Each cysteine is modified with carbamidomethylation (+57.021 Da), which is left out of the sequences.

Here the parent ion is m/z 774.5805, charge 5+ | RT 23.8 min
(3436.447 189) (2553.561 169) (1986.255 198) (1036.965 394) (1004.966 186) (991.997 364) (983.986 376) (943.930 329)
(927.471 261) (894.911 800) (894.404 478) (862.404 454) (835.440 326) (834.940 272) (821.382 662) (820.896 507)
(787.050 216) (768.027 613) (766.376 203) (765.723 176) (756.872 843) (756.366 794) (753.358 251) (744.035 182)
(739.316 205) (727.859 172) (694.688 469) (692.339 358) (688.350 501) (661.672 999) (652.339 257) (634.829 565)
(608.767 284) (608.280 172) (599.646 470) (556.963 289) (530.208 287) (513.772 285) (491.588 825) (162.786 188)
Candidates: {"RPYGRRPQYSNPPVQGEVM(+15.99)EGADNQGAGEQGRPVR": "90%"}
PTMs: oxidation on M19
Chemical formula: C161H254N56O54S
Monoisotopic mass: 3867.8572 Da
Bonds covered: 13 of 34
Species: Homo sapiens
Observed mass: 3867.866 Da
Residues the ladder does not order: R1-N11, P13-V14, N24-Q25, G26-R35
Annotation:
491.588: b(12)(3+)
513.772: y(10)(2+)
556.963: b(14)(3+)
599.646: b(15)(3+)
634.829: y(12)(2+)
661.672: b(17)(3+)
688.350: b(11)(2+)
692.339: y(13)(2+)
694.688: b(18)(3+)
727.859: y(14)(2+)
756.366: y(15)(2+)
756.872: y(15)(2+) iso1
820.896: y(16)(2+)
834.940: b(14)(2+)
835.440: b(14)(2+) iso1
862.404: y(17)-CH4SO(2+)
894.404: y(17)(2+)
894.911: y(17)(2+) iso1
927.471: b(16)(2+)
943.930: y(18)(2+)
991.997: b(17)(2+)
1004.966: y(20)-CH4SO(2+)
1036.965: y(20)(2+)

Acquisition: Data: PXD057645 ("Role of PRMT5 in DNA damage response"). The sample was prepared from Homo sapiens. Digestion protease: trypsin. Which instrument and fragmentation? Orbitrap Exploris 240 and HCD.